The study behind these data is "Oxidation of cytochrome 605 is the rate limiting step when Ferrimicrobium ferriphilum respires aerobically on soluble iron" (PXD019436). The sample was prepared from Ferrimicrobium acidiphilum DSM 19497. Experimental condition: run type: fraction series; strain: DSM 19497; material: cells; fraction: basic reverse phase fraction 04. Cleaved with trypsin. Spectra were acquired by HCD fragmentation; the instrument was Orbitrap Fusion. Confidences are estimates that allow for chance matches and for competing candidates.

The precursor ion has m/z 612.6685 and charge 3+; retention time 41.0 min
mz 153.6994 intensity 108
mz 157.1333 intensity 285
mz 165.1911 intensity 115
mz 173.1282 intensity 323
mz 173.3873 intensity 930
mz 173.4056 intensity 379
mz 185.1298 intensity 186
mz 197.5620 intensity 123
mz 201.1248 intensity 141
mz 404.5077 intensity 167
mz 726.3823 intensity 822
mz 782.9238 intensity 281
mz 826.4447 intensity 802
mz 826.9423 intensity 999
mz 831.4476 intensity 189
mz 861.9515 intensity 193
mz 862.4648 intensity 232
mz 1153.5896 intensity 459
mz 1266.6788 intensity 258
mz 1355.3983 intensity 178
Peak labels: 1153.5896 = y9, 1266.6788 = y10 +I, 726.3823 = y12++ +GQ, 782.9238 = y13++ +I, 826.4447 = y14++ +S, 861.9515 = y15++ +A, 185.1298 = b2 +LA, 157.1333 = a2, 173.1282 = int SI-CO, 201.1248 = int SI, 826.9423 = y14++ M+1
Interpretation: LASIGQISDIFWETKK (good)
Modifications: none
Precursor mass error: +0.4 ppm
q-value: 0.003
Source protein: Superoxide dismutase [Ni] (sodN, A0A0D8FWJ3)
Species: Ferrimicrobium acidiphilum
Precursor neutral mass: 1834.984 Da
Specificity: one end was not made by the enzyme
Order not fixed by the main ion series: G5-Q6, S8-K16